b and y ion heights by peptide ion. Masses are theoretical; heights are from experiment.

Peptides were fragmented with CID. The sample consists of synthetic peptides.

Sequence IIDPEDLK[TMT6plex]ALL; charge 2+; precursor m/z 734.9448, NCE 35
BEGIN PEAKS
227.175(1%) [b2]
245.186(2%) [y2]
342.202(5%) [b3]
564.347(22%) [y8++]
568.298(2%) [b5]
577.337(9%) [b8++]
612.855(56%) [b9++]
621.861(8%) [y9++]
669.398(100%) [b10++]
673.481(7%) [y4]
678.403(21%) [y10++]
683.325(3%) [b6]
786.565(3%) [y5]
796.409(4%) [b7]
901.592(3%) [y6]
1127.687(11%) [y8]
1153.667(1%) [b8]
1224.704(2%) [b9]
1242.714(7%) [y9]
END PEAKS

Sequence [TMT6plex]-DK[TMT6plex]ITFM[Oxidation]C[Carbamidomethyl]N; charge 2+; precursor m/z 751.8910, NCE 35
BEGIN PEAKS
345.197(83%) [b1]
458.797(33%) [b4++]
532.331(83%) [b5++]
605.849(50%) [b6++]
685.864(100%) [b7++]
702.455(33%) [b2]
815.539(50%) [b3]
916.587(33%) [b4]
1063.655(33%) [b5]
1158.585(50%) [y7]
1210.691(17%) [b6]
END PEAKS

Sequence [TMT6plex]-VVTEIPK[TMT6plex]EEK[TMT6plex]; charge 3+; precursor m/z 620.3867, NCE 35
BEGIN PEAKS
188.642(3%) [y1++]
329.239(26%) [b1]
376.276(15%) [y1]
428.307(18%) [b2]
496.313(14%) [y4++]
505.318(32%) [y2]
529.355(15%) [b3]
544.839(100%) [y5++]
601.381(85%) [y6++]
613.400(9%) [b7++]
634.361(9%) [y3]
658.397(48%) [b4]
665.903(11%) [y7++]
677.921(14%) [b8++]
716.427(58%) [y8++]
742.442(24%) [b9++]
765.961(56%) [y9++]
771.481(36%) [b5]
868.534(2%) [b6]
991.619(3%) [y4]
1088.672(20%) [y5]
END PEAKS

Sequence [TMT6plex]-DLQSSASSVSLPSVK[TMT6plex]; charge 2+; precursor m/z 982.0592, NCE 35
BEGIN PEAKS
345.197(11%) [b1]
376.276(20%) [y1]
458.281(9%) [b2]
475.344(6%) [y2]
562.376(4%) [y3]
586.340(15%) [b3]
659.429(100%) [y4]
673.372(7%) [b4]
760.404(8%) [b5]
772.513(11%) [y5]
831.441(15%) [b6]
859.545(36%) [y6]
918.473(19%) [b7]
958.613(17%) [y7]
1005.505(14%) [b8]
1045.646(8%) [y8]
1104.573(13%) [b9]
1132.677(12%) [y9]
1191.605(19%) [b10]
1203.715(7%) [y10]
1290.747(4%) [y11]
1304.690(20%) [b11]
1377.779(10%) [y12]
1401.742(2%) [b12]
1488.774(3%) [b13]
1505.837(4%) [y13]
1587.843(5%) [b14]
1618.921(4%) [y14]
END PEAKS

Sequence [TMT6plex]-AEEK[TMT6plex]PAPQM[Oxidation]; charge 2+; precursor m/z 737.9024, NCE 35
BEGIN PEAKS
294.112(1%) [y2]
301.207(6%) [b1]
391.165(31%) [y3]
430.250(13%) [b2]
458.779(12%) [b4++]
507.305(3%) [b5++]
542.824(43%) [b6++]
559.292(39%) [b3]
591.350(5%) [b7++]
655.379(100%) [b8++]
916.550(56%) [b4]
1013.603(2%) [b5]
1045.555(7%) [y7]
1084.640(54%) [b6]
1174.598(3%) [y8]
1181.693(3%) [b7]
END PEAKS

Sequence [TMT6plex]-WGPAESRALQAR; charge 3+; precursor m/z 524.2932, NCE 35
BEGIN PEAKS
175.119(3%) [y1]
246.156(1%) [y2]
357.722(1%) [y6++]
374.215(3%) [y3]
401.238(100%) [y7++]
416.250(4%) [b1]
473.271(7%) [b2]
487.299(5%) [y4]
507.272(8%) [b7++]
542.790(1%) [b8++]
549.804(2%) [y10++]
558.336(10%) [y5]
570.324(1%) [b3]
578.315(5%) [y11++]
599.333(6%) [b9++]
641.361(8%) [b4]
663.362(18%) [b10++]
698.880(19%) [b11++]
770.403(45%) [b5]
END PEAKS

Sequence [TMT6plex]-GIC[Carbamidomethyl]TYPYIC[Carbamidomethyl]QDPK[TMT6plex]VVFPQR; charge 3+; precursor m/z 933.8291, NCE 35
BEGIN PEAKS
400.276(6%) [b2]
547.299(5%) [y4]
560.306(2%) [b3]
600.377(100%) [y8++]
646.367(4%) [y5]
657.890(1%) [y9++]
661.354(5%) [b4]
721.919(1%) [y10++]
745.436(4%) [y6]
801.935(5%) [y11++]
824.417(15%) [b5]
858.477(2%) [y12++]
940.009(1%) [y13++]
988.535(11%) [y14++]
1028.026(3%) [b13++]
1070.067(1%) [y15++]
1077.560(6%) [b14++]
1084.533(5%) [b7]
1120.590(2%) [y16++]
1127.094(10%) [b15++]
1197.618(5%) [b8]
1199.746(14%) [y8]
1200.606(22%) [y17++]
1313.184(3%) [b18++]
1314.773(3%) [y9]
1357.648(1%) [b9]
1485.707(1%) [b10]
1600.734(36%) [b11]
1602.862(11%) [y11]
END PEAKS

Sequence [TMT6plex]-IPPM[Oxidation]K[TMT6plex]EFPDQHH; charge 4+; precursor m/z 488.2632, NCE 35
BEGIN PEAKS
156.077(4%) [y1]
317.141(19%) [y5++]
343.254(26%) [b1]
390.675(100%) [y6++]
421.194(3%) [y3]
440.307(48%) [b2]
455.196(3%) [y7++]
471.898(11%) [y9+++]
521.330(16%) [b5++]
536.221(4%) [y4]
537.360(2%) [b3]
585.852(87%) [b6++]
598.992(10%) [b11+++]
633.274(81%) [y5]
633.825(39%) [y8++]
659.386(35%) [b7++]
707.343(1%) [y9++]
765.426(2%) [b9++]
780.342(6%) [y6]
END PEAKS